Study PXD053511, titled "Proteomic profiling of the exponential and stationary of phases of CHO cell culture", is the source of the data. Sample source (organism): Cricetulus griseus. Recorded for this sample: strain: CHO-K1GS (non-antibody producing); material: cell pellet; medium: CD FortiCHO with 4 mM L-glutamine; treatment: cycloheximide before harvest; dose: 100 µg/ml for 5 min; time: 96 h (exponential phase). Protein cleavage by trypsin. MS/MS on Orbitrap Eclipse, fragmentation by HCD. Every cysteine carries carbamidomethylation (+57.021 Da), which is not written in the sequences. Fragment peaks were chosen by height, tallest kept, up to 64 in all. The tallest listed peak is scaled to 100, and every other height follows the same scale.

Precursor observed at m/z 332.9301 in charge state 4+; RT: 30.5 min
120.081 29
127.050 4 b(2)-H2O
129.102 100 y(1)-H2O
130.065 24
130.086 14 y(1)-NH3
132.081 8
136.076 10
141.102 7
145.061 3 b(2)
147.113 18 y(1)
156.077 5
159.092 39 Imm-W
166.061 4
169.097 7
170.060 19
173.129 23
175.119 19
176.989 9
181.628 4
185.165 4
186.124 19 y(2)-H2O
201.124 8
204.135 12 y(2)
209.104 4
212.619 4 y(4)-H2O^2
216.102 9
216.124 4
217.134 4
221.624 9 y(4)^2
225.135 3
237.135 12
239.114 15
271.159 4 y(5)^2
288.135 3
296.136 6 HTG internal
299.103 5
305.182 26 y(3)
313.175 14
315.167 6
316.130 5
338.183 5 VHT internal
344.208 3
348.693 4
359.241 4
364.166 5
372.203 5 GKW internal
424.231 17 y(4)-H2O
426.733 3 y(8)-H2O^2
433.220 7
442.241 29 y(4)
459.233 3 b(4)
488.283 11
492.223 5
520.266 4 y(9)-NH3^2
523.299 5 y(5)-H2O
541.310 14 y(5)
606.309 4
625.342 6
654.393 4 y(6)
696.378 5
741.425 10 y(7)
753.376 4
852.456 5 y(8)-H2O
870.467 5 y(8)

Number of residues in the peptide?
Its length is 12 residues.

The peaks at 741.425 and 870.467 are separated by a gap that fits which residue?
It works out to 129.042, which fits glutamate (E) (residue mass 129.043).

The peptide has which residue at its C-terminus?
That is lysine (K).

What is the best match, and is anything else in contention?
{"SGKWESLVHTGK": "confident"}

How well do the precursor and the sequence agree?
Calculated m/z: 332.9294; error: +2.1 ppm.